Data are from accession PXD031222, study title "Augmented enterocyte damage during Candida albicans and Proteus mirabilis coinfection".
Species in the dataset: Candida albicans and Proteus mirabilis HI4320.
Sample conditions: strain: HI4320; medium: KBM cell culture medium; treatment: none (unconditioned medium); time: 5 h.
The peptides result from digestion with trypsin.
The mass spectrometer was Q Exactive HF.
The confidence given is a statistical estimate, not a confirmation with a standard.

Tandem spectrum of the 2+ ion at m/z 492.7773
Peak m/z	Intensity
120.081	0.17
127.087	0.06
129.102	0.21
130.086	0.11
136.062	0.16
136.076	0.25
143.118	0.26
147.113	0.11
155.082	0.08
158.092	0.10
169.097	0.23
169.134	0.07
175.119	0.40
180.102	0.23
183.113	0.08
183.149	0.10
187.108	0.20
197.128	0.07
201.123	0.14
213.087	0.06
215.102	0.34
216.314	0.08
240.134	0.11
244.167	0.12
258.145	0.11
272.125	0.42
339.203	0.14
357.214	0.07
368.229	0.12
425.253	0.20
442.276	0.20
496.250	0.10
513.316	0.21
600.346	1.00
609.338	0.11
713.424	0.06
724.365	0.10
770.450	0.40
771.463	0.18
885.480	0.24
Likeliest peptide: VN(deam)GISAGPIR
Probability correct: 0.99
Formula: C42H73N13O14 | Theoretical neutral mass: 983.5400 Da | Mass error: +0.1 ppm | Explained intensity: 64% | Protein: Enoyl-[acyl-carrier-protein] reductase [NADH] (fabI, B4EWL3) | Protein positions: 184-193 | Organism: Proteus mirabilis | Measured neutral mass: 983.540 Da | Stretches of unproven order: G7-I9
Labelled peaks: 127.087 [internal GP-CO]; 155.082 [internal GP]; 158.092 [y1-NH3]; 175.119 [y1]; 183.113 [internal IS-H2O]; 187.108 [a2]; 201.123 [internal IS]; 215.102 [b2]; 240.134 [internal GIS-H2O]; 258.145 [internal GIS]; 272.125 [b3]; 339.203 [internal AGPI]; 357.214 [y7(2+)]; 368.229 [y3-NH3]; 425.253 [y4-NH3]; 442.276 [y4]; 513.316 [y5]; 600.346 [y6]; 713.424 [y7]; 770.450 [y8]; 885.480 [y9]